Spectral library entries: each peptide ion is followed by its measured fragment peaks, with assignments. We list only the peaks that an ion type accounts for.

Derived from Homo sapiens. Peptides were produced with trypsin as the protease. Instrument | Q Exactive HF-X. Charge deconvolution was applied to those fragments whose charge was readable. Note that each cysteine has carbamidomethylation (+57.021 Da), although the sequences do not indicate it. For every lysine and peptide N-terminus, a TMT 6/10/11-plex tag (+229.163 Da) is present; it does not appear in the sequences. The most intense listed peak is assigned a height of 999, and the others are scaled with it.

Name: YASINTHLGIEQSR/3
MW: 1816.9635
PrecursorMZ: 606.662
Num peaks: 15
102.055 88 immonium E
110.072 999 immonium H
136.076 81 immonium Y
158.093 72 y1-NH3
175.119 254 y1
230.171 996 intact tag
464.272 102 b2
551.304 274 b3
664.389 179 b4
689.360 441 y6
778.432 276 b5
802.445 317 y7
861.468 69 b6-H2O
879.480 165 b6
939.505 81 y8
ID confidence: 0.99